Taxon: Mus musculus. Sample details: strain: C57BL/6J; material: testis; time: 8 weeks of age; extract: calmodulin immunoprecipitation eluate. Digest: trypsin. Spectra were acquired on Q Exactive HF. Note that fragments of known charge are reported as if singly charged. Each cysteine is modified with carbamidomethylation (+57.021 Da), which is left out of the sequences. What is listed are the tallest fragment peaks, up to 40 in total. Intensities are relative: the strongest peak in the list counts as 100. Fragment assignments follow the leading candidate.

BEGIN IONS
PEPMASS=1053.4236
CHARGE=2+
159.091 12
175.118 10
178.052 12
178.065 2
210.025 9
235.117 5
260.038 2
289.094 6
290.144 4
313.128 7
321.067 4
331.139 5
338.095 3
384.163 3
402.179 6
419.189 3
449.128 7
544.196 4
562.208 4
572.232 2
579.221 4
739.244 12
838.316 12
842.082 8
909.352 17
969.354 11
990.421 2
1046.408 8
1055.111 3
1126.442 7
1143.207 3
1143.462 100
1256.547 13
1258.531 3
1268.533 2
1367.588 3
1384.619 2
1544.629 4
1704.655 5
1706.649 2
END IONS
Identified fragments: {"y1": 175.118, "y2": 290.144, "y3": 419.189, "y4": 579.221, "y5": 739.244, "y6": 838.316, "y7": 909.352, "y8": 1046.408, "y9": 1143.462, "y9^2": 572.232, "y10": 1256.547, "y11": 1384.619, "y12": 1544.629, "y13": 1704.655, "b3": 331.139, "b4": 402.179, "b5": 562.208, "b11": 1268.533, "b12": 1367.588, "y9-NH3": 1126.442, "b3-H2O": 313.128, "b4-H2O": 384.163, "b5-H2O": 544.196, "internal PH": 235.117, "internal CQ": 289.094, "internal CC": 321.067, "internal CCQ": 449.128, "immonium W": 159.091}
Putative peptide: GSWACCQLPHAVCCEDR, probability 0.99
Modifications: only the fixed ones
Mass error: -0.4 ppm
Bonds covered: 14 of 16
Observed mass: 2104.833 Da
Residues whose order the peaks leave open: G1-W3